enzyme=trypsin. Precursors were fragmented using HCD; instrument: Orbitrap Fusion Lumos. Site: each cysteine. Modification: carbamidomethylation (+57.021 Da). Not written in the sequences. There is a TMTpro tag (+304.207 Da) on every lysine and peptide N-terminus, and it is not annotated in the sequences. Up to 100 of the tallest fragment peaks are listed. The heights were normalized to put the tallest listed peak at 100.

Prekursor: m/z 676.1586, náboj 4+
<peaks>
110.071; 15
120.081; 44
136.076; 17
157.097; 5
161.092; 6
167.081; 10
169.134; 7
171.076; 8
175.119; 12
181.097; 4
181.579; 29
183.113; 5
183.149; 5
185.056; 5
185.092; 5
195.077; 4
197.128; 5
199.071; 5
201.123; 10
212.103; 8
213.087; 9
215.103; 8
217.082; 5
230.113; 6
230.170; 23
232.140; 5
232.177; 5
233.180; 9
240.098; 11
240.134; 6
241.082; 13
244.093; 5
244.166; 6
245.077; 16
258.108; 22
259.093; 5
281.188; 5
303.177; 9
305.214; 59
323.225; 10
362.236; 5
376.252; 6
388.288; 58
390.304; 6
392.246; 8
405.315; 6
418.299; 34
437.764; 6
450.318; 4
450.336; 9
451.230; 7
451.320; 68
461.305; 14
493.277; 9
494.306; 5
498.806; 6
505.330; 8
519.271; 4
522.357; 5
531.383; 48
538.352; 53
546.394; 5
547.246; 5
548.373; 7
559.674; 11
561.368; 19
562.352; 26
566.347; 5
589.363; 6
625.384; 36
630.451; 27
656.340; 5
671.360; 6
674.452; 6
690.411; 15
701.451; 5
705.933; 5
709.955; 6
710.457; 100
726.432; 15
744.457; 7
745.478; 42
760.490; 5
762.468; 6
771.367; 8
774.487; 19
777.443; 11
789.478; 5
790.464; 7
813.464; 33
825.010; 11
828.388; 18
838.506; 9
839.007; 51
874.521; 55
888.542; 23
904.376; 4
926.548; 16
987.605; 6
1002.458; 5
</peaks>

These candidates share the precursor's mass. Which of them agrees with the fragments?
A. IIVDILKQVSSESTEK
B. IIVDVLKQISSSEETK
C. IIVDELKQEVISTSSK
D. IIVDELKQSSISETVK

Option: C; peptide: IIVDELKQEVISTSSK.

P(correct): 0.99
Fragment annotation: 183.113 int IS-H2O | 201.123 int IS | 215.103 int VD | 217.082 int DE-CO | 230.113 int QE-CO | 240.098 int QE-H2O | 245.077 int DE | 258.108 int QE | 305.214 cleaved tag | 390.304 a1 | 418.299 b1 | 451.320 y1 | 531.383 b2 | 538.352 y2 | 546.394 int LK | 561.368 int KQ | 625.384 y3 | 630.451 b3 | 674.452 int LKQ | 690.411 int KQE | 701.451 b7-H2O 2+ | 710.457 b7 2+ | 726.432 y4 | 745.478 b4 | 774.487 b8 2+ | 789.478 int KQEV | 790.464 int DELK | 813.464 y5 | 839.007 b9 2+ | 874.521 b5 | 888.542 b10 2+ | 926.548 y6 | 987.605 b6